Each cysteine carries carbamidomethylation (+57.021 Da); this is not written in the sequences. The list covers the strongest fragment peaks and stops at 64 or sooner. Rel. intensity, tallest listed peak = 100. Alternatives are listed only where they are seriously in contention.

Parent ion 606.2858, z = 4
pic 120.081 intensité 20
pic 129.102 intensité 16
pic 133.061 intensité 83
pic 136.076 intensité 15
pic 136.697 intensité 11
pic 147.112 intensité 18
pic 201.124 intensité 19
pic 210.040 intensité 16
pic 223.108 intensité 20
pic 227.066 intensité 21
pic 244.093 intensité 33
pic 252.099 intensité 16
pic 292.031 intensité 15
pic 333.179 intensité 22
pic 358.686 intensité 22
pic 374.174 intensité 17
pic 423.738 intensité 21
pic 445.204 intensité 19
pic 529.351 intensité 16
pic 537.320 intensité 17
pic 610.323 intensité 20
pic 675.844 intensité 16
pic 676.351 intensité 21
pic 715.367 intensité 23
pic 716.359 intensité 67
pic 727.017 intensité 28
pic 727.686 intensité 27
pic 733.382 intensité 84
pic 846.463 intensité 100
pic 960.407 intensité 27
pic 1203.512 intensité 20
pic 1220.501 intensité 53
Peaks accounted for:
  147.11 y1
  333.18 y3
  733.38 y7
  846.46 y8
  423.74 y8^2+
  610.32 y11^2+
  675.84 y12^2+
  727.02 y19^3+
  244.09 b2
  1203.51 b10
  129.10 y1-18
  715.37 y7-18
  716.36 y7-17
  358.69 y7-17^2+
  227.07 b2-17
  374.17 internal MEL
  676.35 y12^2+ isotope
Rank 1: DQDEEDRAIMMELLQSGKGEK (confidence 90%)
PTMs: none
Chemical formula: C98H164N28O39S2
Precursor mass error: -0.5 ppm
Bonds covered: 7 of 20
From protein: Nuclear export mediator factor NEMF (LOC113504953, A0A7E5WRL0)
Location: 844-864
Residues the ladder does not order: D1-Q2, D3-I9, M11-L13, Q15-K18, G19-E20

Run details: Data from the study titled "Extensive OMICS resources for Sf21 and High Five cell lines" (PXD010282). Species in the dataset: Spodoptera frugiperda and Trichoplusia ni. Sample conditions: strain: High Five; material: cells; extract: tryptic peptides, high pH reversed-phase prefractionated; method: MaxQuant Andromeda peak list, HCD FTMS. Peptides were produced with trypsin as the protease. Fragments with a clear isotope pattern were recalculated as singly charged ions.